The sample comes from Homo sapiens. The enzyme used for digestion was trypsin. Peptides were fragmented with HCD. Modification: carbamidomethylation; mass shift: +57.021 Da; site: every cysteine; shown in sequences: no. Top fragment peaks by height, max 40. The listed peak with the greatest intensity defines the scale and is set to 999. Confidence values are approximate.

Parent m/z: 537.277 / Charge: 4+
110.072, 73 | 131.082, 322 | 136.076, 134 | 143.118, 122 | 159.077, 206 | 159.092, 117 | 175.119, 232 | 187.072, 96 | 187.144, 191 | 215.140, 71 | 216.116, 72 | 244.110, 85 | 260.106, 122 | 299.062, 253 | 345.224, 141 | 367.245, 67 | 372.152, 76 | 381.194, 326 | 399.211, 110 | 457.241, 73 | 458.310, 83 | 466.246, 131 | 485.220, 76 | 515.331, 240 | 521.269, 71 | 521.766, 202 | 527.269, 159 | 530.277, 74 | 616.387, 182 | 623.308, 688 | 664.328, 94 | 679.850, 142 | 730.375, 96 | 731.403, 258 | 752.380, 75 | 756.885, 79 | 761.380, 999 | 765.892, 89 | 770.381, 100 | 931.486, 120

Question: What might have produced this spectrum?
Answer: SAGWTLATLGEQGLPHQSHR (confidence 0.99)

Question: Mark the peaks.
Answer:
| m/z | ion |
|---|---|
| 110.072 | immonium H |
| 131.082 | a2 |
| 159.077 | b2 |
| 159.092 | immonium W |
| 175.119 | y1 |
| 187.072 | internal GE |
| 187.144 | internal TL-CO |
| 215.140 | internal TL |
| 244.110 | internal GW |
| 372.152 | internal GEQG |
| 381.194 | y6²⁺ |
| 399.211 | y3 |
| 457.241 | y8-H2O²⁺ |
| 466.246 | y8²⁺ |
| 485.220 | b5-H2O |
| 521.269 | y9-H2O²⁺ |
| 521.766 | y9-NH3²⁺ |
| 527.269 | y4 |
| 530.277 | y9²⁺ |
| 623.308 | y11²⁺ |
| 664.328 | y5 |
| 679.850 | y12²⁺ |
| 730.375 | y13²⁺ |
| 756.885 | y14-H2O²⁺ |
| 761.380 | y6 |
| 765.892 | y14²⁺ |
| 770.381 | b8-H2O |
| 931.486 | y8 |

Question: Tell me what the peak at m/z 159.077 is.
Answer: m/z 159.077 is identified as b2, representing the first 2 residues (SA), charge 1+.

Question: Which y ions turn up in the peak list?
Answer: y1, y3, y4, y5, y6, y8, y9, y11, y12, y13 and y14.

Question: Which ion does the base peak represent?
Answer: Ion: y6. m/z: 761.380. Corresponds to the last 6 residues (PHQSHR), charge 1+.

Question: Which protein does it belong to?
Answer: Epithelial sodium channel subunit delta (SCNN1D, P51172), residues 638 to 657.